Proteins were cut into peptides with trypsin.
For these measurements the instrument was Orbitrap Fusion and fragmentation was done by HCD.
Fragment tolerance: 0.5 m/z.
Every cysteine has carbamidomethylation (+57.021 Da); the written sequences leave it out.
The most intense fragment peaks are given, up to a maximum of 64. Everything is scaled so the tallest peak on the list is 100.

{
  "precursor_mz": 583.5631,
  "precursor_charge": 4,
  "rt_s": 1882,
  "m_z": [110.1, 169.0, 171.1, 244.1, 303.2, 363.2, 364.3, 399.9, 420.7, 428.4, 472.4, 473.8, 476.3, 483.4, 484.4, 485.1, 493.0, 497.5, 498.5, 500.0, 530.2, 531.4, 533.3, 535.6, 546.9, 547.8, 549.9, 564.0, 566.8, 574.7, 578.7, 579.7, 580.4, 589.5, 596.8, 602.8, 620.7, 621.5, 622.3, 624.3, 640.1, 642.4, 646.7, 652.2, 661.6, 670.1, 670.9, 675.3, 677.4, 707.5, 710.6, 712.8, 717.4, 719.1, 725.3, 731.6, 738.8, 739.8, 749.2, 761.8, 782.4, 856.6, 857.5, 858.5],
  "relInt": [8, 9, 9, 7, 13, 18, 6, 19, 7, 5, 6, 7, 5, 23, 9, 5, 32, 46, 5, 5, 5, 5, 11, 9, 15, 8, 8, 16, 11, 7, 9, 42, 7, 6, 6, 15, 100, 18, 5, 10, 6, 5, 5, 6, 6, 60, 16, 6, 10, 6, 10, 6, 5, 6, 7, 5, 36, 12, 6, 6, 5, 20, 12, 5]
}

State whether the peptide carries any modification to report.
No, none to report.

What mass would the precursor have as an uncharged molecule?
First m/z − 1.00728, then × 4: 2330.223 Da.

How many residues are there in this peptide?
Length: 21 residues.

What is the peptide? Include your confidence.
AGRLENSQHVAAIADRPLEQR
Estimated probability: 0.99

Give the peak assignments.
m/z 303.2: y2
m/z 642.4: y5
m/z 399.9: y6++
m/z 620.7: y11++
m/z 670.1: y12++
m/z 738.8: y13++
m/z 535.6: y14+++
m/z 856.6: b8
m/z 497.5: b9++
m/z 546.9: b10++
m/z 493.0: y13+++ or y8++
m/z 624.3: b6-NH3 or y5-H2O
m/z 110.1: imm. H
m/z 857.5: b8 13C

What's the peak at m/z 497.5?
What appears at m/z 497.5 is b9++, namely the first 9 residues (AGRLENSQH), charge 2+.

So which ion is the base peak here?
You are looking at y11++ at m/z 620.7, which corresponds to the last 11 residues (AAIADRPLEQR), charge 2+.